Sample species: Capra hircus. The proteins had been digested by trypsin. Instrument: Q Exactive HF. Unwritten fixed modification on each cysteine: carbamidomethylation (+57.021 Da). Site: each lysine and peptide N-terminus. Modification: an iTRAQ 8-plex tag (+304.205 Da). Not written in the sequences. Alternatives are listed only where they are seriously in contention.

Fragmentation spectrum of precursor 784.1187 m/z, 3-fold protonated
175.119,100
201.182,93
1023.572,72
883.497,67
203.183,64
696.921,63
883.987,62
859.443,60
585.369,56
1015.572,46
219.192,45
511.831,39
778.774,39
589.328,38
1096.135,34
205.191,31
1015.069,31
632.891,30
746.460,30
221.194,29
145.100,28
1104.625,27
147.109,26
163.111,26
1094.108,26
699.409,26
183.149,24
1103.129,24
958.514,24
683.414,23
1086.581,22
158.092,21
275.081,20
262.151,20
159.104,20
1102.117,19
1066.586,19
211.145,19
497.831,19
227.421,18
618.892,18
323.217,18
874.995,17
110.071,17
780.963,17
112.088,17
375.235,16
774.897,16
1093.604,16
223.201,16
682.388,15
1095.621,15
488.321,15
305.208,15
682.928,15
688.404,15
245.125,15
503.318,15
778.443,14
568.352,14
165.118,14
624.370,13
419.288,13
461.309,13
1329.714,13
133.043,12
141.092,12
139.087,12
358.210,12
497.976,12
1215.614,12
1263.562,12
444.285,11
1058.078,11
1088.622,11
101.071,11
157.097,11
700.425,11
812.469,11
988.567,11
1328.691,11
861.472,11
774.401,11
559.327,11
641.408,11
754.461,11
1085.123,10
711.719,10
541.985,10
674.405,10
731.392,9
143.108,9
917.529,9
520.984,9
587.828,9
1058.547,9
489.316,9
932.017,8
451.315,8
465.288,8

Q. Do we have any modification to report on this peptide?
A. No, nothing to report.

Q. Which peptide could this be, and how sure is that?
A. RKELEQVCNPIISR, probability 0.99

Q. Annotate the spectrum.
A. y1 = 175.119, b9^2 = 883.497, b6^2 = 696.921, y7 = 859.443, y5 = 585.369, b3^2 = 511.831, p-NH3^3 M+1 = 778.774, b5^2 = 632.891, b7^2 = 746.460, y6 = 699.409, y8 = 958.514, y9 = 1086.581, y1-NH3 = 158.092, y2 = 262.151, b9-NH3^2 = 874.995, immonium R-NH3 = 112.088, y3 = 375.235, y6-NH3 = 682.388, y4 = 488.321, b6-NH3^2 = 688.404, y2-NH3 = 245.125, b3-NH3^2 = 503.318, p-NH3^3 = 778.443, y5-NH3 = 568.352, b1 = 461.309, immonium C(cam) = 133.043, y3-NH3 = 358.210, y10 = 1215.614, b13^2 = 1088.622, immonium Q = 101.071, b11^2 = 988.567, y11 = 1328.691, b10^2 = 932.017

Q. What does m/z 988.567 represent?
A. Identity of m/z 988.567: b11^2 - the first 11 residues (RKELEQVCNPI), charge 2+.

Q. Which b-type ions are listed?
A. b1, b3, b5, b6, b7, b9, b10, b11 and b13.